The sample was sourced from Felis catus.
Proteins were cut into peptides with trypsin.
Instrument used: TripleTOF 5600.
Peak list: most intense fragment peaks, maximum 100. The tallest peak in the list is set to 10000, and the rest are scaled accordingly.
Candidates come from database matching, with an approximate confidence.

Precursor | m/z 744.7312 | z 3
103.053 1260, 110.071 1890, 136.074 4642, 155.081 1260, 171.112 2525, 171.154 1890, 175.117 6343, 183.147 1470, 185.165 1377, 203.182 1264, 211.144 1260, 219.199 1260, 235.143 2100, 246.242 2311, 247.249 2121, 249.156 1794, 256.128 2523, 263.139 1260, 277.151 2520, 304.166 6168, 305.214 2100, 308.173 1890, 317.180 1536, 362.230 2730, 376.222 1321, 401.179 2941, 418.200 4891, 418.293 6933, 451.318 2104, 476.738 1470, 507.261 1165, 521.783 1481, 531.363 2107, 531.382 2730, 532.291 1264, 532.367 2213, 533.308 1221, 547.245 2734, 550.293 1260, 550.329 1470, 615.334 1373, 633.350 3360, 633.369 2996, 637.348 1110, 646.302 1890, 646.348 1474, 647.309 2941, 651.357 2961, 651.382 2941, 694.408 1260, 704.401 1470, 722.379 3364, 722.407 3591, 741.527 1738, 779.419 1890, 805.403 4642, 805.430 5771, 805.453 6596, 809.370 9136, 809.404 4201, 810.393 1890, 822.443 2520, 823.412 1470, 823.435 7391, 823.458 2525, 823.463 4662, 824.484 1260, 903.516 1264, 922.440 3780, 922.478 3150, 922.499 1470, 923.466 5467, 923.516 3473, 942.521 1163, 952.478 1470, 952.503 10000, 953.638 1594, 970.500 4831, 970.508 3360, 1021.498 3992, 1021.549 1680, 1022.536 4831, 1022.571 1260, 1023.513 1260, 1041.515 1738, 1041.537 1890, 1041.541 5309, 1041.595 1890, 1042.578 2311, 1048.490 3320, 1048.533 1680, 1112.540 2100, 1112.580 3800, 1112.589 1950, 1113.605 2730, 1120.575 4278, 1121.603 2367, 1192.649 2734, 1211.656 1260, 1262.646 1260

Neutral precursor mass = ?
M = (m/z − 1.00728) × 3 = 2231.172 Da.

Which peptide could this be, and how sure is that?
#1 (itraq8)-GSTTATFAAVVLYVENER: 0.99

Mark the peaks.
y1 = 175.12, y2 = 304.17, y3 = 418.20, y4 = 547.25, y5 = 646.30, y6 = 809.37, y7 = 922.48, y8 = 1021.55, y9 = 1120.58, y11 = 1262.65, b1 = 362.23, b4 = 651.36, b5 = 722.41, b6 = 823.44, b7 = 970.51, b8 = 1041.54, b9 = 1112.59, b10 = 1211.66, y3-NH3 = 401.18, b3-H2O = 532.29, b4-H2O = 633.35, b5-H2O = 704.40, b6-H2O = 805.43, b7-H2O = 952.50, int VLY = 376.22, immonium Y = 136.07

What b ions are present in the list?
b1, b4, b5, b6, b7, b8, b9 and b10.

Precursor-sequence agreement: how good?
The calculated m/z equals 744.7320; accordingly, the error equals -1.0 ppm.

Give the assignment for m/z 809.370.
For m/z 809.370, the assignment is y6: the last 6 residues (YVENER), charge 1+.

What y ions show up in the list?
y1, y2, y3, y4, y5, y6, y7, y8, y9 and y11.